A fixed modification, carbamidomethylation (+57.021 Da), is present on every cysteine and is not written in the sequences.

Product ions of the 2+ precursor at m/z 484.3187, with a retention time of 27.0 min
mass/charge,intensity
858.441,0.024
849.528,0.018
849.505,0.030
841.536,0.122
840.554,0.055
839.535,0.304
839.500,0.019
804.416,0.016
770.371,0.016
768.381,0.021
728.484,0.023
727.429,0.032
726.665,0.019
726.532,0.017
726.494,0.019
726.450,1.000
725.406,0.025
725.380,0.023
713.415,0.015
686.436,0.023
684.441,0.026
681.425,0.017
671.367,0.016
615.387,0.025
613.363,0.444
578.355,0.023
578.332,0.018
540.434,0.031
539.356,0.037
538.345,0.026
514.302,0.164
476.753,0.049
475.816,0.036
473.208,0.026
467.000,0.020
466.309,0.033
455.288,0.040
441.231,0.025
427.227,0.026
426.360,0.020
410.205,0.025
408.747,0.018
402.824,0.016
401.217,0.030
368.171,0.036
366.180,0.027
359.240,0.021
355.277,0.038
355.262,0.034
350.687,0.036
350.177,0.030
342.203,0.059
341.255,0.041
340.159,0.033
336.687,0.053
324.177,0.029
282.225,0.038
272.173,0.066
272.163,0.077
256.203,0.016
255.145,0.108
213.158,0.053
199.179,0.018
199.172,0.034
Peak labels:
y2 +PR	272.173
y3 +E	401.217
y4 +L	514.302
y5 +V	613.363
y6 +I	726.450
y7 +I	839.535
b3 +KII	355.277
y2-NH3	255.145
internal-IV	213.158
internal-VLE	342.203
internal-IVLE	455.288
Putative IDs: {"KIIVLEPR": 0.99}
Cleavages seen: 6 of 7; Stretches of unproven order: P7-R8

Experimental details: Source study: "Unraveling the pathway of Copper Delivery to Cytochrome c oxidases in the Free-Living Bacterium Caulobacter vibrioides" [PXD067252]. Organism(s): Caulobacter vibrioides NA1000. Experimental condition: strain: NA1000; material: whole cells. The digestion used trypsin. Spectrometer: timsTOF Pro.